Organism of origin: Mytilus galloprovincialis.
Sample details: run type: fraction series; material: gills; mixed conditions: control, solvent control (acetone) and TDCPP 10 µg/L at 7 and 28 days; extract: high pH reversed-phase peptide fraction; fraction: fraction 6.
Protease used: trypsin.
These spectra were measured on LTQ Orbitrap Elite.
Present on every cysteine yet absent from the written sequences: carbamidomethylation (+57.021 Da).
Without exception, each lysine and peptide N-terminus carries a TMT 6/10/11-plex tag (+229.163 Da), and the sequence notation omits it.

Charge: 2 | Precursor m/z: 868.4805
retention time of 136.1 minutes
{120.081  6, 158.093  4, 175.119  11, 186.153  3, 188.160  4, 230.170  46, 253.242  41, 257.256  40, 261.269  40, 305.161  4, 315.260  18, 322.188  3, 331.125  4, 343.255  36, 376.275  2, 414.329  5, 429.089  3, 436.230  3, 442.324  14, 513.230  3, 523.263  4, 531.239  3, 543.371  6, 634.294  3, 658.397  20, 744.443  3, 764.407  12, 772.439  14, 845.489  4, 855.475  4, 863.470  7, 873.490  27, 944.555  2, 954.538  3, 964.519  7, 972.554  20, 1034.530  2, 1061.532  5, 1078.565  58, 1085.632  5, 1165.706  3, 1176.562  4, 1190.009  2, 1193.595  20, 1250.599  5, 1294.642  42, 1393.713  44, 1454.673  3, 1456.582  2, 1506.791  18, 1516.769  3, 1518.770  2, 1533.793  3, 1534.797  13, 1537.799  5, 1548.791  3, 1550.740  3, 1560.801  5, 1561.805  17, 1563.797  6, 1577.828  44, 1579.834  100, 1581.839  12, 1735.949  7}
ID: LVTDNTVLQSGGFR
Est. probability: 50%
Runners-up: LVTDNTVIQSGGFR, 50%
Mass alone cannot separate the I and L versions.
Observed mass: 1734.946 Da
Peaks accounted for under the best match: 175.119 = y1 +R, 322.188 = y2 +F, 436.230 = y4 +GG, 523.263 = y5 +S, 764.407 = y7 +LQ, 863.470 = y8 +V, 964.519 = y9 +T, 1078.565 = y10 +N, 1193.595 = y11 +D, 1294.642 = y12 +T, 1393.713 = y13 +V, 343.255 = b1 +L, 442.324 = b2 +V, 543.371 = b3 +T, 658.397 = b4 +D, 772.439 = b5 +N, 873.490 = b6 +T, 972.554 = b7 +V, 1085.632 = b8 +L, 158.093 = y1-NH3, 305.161 = y2-NH3, 634.294 = y6-NH3, 1061.532 = y10-NH3, 1176.562 = y11-NH3, 855.475 = b6-H2O, 954.538 = b7-H2O, 315.260 = a1, 414.329 = a2, 744.443 = a5, 845.489 = a6, 944.555 = a7, 1735.949 = precursor, 331.125 = int TDN, 120.081 = immonium F, 230.170 = tag ion